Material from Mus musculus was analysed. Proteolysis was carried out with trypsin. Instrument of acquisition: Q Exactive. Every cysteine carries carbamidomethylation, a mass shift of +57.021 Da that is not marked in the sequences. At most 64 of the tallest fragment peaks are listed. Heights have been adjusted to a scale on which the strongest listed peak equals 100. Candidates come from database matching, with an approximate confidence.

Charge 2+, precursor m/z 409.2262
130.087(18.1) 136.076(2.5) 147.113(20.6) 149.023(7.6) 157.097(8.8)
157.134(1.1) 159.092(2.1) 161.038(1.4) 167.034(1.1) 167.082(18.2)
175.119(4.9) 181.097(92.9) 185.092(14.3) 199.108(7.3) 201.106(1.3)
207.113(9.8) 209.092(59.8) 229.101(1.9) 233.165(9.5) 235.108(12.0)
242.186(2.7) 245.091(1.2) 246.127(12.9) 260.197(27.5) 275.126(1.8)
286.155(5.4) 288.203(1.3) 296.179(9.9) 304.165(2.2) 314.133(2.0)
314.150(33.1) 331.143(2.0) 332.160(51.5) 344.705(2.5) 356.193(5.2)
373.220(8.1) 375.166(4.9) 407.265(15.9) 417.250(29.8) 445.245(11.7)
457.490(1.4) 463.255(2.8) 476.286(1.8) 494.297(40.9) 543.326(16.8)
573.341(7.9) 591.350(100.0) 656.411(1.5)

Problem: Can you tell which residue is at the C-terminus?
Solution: That is lysine (K).

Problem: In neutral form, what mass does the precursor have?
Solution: A neutral mass of 816.438 Da follows from (m/z − 1.00728) × 2.

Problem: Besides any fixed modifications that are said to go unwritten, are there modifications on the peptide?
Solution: No, none.

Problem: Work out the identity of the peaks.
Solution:
- 147.113: y1 +K
- 260.197: y2 +I
- 407.265: y3 +F
- 494.297: y4 +S
- 591.350: y5 +P
- 296.179: y5^2
- 344.705: y6^2 +P
- 130.087: y1-NH3
- 242.186: y2-H2O
- 476.286: y4-H2O
- 573.341: y5-H2O
- 209.092: b2-H2O
- 199.108: a2
- 157.097: int PS-CO
- 167.082: int PS-H2O
- 185.092: int PS
- 207.113: int SF-CO
- 235.108: int SF
- 314.150: int PSF-H2O
- 332.160: int PSF
- 445.245: int PSFI

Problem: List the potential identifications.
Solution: EPPSFIK
Match probability: 99%

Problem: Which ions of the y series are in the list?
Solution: y1, y2, y3, y4, y5 and y6.

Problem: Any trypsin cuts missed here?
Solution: No missed sites.

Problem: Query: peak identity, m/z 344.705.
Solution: What appears at m/z 344.705 is y6^2, namely the last 6 residues (PPSFIK), charge 2+.